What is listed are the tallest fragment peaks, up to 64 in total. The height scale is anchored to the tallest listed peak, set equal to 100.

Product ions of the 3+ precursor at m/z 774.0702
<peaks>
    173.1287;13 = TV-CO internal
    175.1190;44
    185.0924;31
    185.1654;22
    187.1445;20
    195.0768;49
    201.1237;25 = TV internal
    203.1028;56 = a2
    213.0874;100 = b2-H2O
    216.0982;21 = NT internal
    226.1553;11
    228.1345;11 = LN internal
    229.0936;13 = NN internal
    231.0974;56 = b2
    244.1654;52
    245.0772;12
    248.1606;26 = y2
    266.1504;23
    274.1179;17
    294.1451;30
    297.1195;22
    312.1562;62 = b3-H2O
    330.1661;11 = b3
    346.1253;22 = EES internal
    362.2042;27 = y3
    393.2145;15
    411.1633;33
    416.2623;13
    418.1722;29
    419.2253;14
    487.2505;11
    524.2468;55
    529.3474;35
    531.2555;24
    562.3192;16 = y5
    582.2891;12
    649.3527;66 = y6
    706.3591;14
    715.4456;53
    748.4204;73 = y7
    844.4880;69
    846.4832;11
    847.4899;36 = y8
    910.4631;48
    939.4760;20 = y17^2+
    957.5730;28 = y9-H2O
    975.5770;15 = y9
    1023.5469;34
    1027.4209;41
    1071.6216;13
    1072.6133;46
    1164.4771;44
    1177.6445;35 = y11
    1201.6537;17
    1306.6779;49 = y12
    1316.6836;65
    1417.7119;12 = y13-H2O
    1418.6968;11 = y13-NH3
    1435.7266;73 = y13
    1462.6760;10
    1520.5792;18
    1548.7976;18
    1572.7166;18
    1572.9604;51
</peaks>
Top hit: ETVLNNTLEESDKVVSSLNTK - confident, 99%
PTMs: none; Molecular formula: C97H166N26O39; Calculated mass: 2319.1805 Da; Bond coverage: 13 of 20; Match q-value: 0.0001; Neutral mass: 2319.189 Da; Residues whose order the peaks leave open: E1-T2, N5-L8, S11-D12, S17-L18, T20-K21

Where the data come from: This sample is of Schistosoma mansoni origin. Recorded for this sample: material: esophageal fragment; time: adult, 45 days after mouse infection. Proteolysis was carried out with trypsin.